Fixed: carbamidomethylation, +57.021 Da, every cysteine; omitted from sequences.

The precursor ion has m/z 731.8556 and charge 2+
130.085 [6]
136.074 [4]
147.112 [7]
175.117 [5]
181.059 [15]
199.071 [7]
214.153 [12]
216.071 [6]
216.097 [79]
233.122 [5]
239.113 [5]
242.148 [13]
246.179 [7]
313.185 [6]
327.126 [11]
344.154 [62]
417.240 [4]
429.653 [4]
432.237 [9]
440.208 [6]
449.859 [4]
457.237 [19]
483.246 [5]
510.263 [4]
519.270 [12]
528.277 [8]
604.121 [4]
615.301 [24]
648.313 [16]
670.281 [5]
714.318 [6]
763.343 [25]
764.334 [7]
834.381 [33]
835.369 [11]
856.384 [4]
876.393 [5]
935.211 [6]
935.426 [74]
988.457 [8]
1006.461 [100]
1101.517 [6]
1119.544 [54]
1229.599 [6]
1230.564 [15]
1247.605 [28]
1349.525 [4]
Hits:
* SQQLATADESGEVK | 0.99
Molecular formula: C59H99N17O26 | Calculated mass: 1461.6947 Da | Backbone bonds with an ion: 10 of 13 | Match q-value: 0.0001 | Protein match: WD repeat-containing protein 55 (3E324, G5EEZ4) | Position in protein: 110-123 | Taxon: Caenorhabditis elegans
Fragment matches: y1 at 147.112, y2 at 246.179, y5 at 519.270, y6 at 648.313, y7 at 763.343, y8 at 834.381, y9 at 935.426, y10 at 1006.461, y11 at 1119.544, y12 at 1247.605, b2 at 216.097, b3 at 344.154, b4 at 457.237, b5 at 528.277, y1-NH3 at 130.085, y10-H2O at 988.457, y12-H2O at 1229.599, y12-H2O^2 at 615.301, b2-NH3 at 199.071, b3-NH3 at 327.126, b4-NH3 at 440.208, b5-H2O at 510.263, QL-CO internal at 214.153, QL internal at 242.148, QLA internal at 313.185

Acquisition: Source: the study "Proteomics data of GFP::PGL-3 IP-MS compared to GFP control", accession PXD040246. The sample is from Caenorhabditis elegans. Sample details: material: embryos; treatment: heat stress (26 °C); extract: GFP-Trap immunoprecipitation. Digestion was done with trypsin. MS2 spectra: HCD, acquired on Orbitrap Exploris 480.